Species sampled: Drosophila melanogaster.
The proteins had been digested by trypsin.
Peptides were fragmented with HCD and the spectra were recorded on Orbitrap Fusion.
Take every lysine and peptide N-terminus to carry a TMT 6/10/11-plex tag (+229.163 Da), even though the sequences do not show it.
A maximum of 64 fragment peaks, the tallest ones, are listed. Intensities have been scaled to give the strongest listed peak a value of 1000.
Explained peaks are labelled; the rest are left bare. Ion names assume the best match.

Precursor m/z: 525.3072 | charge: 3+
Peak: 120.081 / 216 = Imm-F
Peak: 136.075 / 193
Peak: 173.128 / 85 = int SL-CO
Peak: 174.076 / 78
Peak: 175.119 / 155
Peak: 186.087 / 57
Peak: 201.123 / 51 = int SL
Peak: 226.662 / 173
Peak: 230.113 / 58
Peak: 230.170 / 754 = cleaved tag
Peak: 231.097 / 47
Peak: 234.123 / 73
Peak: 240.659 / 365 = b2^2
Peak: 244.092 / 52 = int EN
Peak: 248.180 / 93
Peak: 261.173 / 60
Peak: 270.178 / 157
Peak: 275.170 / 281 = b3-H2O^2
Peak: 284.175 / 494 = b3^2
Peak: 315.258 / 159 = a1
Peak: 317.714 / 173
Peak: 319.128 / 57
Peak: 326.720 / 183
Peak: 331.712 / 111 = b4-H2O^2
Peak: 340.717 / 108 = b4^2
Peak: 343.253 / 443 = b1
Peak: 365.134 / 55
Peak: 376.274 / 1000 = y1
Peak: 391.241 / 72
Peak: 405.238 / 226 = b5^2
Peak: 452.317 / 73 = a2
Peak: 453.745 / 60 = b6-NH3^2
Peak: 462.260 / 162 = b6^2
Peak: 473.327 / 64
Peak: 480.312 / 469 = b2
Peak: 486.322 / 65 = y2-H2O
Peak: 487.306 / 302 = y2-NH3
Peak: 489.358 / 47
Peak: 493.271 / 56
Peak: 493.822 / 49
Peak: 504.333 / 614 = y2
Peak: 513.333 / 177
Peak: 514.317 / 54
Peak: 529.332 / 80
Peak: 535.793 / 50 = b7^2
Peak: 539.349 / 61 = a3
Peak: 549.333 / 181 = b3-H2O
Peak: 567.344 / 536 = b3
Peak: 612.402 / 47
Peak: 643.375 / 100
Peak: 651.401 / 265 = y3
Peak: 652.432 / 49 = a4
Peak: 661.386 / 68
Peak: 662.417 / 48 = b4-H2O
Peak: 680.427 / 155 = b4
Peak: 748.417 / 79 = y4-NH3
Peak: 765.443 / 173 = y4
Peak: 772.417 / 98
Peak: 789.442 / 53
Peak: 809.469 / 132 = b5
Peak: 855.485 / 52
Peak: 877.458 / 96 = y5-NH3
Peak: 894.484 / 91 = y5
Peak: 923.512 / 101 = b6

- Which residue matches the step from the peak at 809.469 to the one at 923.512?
  It works out to 114.043, which fits asparagine (N) (residue mass 114.043).

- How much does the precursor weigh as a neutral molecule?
  Mass (neutral) 1572.900 Da, computed as (m/z − 1.00728) × 3.

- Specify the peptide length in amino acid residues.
  Number of residues: 9.

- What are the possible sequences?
  LHSLENFQK, 99%